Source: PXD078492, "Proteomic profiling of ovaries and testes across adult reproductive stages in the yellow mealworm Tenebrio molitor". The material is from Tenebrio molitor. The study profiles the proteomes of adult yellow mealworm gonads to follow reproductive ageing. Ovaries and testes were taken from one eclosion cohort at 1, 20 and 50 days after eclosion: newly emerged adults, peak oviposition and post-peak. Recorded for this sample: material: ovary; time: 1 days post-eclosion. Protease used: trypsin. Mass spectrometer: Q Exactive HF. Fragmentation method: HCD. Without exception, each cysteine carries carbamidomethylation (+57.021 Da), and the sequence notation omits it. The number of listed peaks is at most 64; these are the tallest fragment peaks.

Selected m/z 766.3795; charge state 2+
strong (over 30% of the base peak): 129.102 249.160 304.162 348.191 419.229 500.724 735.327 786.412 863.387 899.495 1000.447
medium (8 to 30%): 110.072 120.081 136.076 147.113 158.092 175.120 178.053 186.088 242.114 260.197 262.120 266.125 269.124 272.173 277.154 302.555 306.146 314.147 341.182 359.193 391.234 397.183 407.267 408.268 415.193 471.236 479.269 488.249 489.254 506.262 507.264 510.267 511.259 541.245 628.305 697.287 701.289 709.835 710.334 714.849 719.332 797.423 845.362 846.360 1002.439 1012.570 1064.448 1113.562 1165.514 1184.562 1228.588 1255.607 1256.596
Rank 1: IYAAIHQGSATDER
Posterior probability: 0.99
Modifications: none
Elemental formula: C65H102N20O23
Calculated mass: 1530.7427 Da
Precursor error: +1.2 ppm
Bonds covered: 10 of 13
Precursor neutral mass: 1530.744 Da
Residues whose order the peaks leave open: G8-T11
Fragment matches: y1 +R (175.120); y2 +E (304.162); y7 (735.327); y8 +Q (863.387); y9 +H (1000.447); y9++ (500.724); y11 +AI (1184.562); y12 +A (1255.607); y12++ (628.305); y13++ +Y (709.835); b2 +IY (277.154); b3 +A (348.191); b4 +A (419.229); b7 +IHQ (797.423); b11 (1113.562); b12 +D (1228.588); y1-NH3 (158.092); y8-H2O (845.362); y8-NH3 (846.360); a2 (249.160); a4 (391.234); int QG (186.088); int HQ (266.125); int YAA (306.146); immonium H (110.072); immonium Y (136.076); y13++ isotope (710.334)